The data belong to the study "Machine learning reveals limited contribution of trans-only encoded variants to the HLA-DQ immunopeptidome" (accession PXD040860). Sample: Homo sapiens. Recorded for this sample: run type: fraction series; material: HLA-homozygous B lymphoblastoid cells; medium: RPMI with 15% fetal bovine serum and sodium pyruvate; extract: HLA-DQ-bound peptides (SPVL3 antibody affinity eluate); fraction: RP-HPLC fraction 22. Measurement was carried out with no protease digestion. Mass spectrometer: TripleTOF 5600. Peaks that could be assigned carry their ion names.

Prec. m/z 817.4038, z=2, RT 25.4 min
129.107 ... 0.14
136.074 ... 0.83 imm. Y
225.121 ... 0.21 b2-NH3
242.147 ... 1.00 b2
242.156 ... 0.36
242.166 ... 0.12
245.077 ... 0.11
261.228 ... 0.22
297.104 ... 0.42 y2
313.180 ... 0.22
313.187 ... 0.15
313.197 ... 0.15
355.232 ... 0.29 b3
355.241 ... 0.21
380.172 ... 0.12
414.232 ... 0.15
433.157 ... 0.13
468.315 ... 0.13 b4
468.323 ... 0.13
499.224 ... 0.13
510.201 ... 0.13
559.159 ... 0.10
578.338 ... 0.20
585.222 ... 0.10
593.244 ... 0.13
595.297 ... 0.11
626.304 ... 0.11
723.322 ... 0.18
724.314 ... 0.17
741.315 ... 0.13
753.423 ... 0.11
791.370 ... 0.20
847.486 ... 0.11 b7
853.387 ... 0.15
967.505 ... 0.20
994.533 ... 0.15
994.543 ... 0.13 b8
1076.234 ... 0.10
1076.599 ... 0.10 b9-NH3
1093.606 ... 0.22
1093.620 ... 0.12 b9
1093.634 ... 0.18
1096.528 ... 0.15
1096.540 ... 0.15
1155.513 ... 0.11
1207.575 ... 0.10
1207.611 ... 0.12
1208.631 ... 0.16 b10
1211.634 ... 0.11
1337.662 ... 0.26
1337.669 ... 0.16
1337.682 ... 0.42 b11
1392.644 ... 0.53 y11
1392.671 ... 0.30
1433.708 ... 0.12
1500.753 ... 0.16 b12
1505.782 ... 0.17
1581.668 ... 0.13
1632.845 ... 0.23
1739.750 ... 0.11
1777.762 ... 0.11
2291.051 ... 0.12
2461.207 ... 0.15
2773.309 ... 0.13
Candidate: IQLIQNHFVDEYD
Probability: 0.99
Modifications: none | Elemental formula: C74H108N18O24 | Theoretical neutral mass: 1632.7784 Da | Precursor error: +9.0 ppm | Share of listed intensity explained: 37% | Cleavages seen: 9 of 12 | Measured neutral mass: 1632.793 Da | Order not shown by the fragments: I1-Q2, Q5-H7